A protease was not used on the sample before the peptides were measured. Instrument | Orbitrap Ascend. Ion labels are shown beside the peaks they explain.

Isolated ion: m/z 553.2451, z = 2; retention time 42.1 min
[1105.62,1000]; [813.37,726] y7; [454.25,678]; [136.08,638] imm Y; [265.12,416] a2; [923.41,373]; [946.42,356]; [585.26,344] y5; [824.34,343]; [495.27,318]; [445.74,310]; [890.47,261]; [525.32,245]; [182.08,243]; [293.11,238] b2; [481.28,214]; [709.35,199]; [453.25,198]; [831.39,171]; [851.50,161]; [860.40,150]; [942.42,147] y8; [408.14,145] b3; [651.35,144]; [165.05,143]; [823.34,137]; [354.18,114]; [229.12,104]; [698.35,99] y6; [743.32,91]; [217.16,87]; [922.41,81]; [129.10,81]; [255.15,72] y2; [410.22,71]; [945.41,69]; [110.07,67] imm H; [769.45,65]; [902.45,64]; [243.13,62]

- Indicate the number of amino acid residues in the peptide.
  Residues: 9.

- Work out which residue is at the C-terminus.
  Residue: valine (V).

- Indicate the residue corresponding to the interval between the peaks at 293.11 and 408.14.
  The separation is 115.03, consistent with aspartate (D) at residue mass 115.03.

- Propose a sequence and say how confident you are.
  YEDISQDHV
Probability correct: 99%

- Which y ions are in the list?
  y2, y5, y6, y7 and y8.

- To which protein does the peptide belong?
  Ubiquitin-like-conjugating enzyme ATG3 (ATG3, Q9NT62), residues 233 to 241.

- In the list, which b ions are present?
  b2 and b3.

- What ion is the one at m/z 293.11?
  m/z 293.11 corresponds to b2, i.e. the first 2 residues (YE), charge 1+.